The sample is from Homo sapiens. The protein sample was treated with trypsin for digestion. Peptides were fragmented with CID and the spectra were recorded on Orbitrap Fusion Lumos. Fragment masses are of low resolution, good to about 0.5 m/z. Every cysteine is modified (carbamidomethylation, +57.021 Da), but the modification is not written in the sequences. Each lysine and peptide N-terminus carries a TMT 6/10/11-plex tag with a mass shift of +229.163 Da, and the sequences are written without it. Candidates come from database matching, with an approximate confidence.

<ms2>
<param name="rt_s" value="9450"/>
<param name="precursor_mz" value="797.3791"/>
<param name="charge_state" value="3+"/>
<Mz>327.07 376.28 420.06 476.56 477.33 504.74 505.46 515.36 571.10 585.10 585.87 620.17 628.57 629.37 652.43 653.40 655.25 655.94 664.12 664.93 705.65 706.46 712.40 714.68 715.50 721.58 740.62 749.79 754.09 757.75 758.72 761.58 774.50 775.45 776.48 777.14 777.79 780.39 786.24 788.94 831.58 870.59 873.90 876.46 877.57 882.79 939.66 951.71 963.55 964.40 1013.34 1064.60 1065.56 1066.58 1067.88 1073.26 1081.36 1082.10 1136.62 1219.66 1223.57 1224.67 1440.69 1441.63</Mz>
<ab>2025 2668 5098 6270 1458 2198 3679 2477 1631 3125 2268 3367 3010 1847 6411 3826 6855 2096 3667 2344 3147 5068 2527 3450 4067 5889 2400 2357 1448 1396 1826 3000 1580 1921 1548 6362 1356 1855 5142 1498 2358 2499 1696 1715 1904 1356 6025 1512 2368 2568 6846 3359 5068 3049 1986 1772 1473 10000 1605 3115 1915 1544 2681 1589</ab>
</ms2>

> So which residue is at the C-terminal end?
That is asparagine (N).

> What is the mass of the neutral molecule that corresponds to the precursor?
2389.115 Da [(m/z − 1.00728) × 3].

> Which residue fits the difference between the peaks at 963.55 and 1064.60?
Peak-to-peak difference 101.05; matches threonine (T), residue mass 101.05.

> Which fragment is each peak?
775.45 → y6
876.46 → y7 +T
963.55 → y8 +S
1064.60 → y9 +T
777.14 → y14^2
515.36 → b3 +DVA
652.43 → b4 +H
327.07 → b4^2
420.06 → b5^2 +W
951.71 → b6 +L
476.56 → b6^2
504.74 → b7^2 +G
585.10 → b8^2 +C
664.12 → b10^2 +SA
714.68 → b11^2 +T
1081.36 → b17^2
705.65 → b11-18^2
628.57 → b9^2 or y5

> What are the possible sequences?
DVAHWLGCSATSTFNFHPN - 99%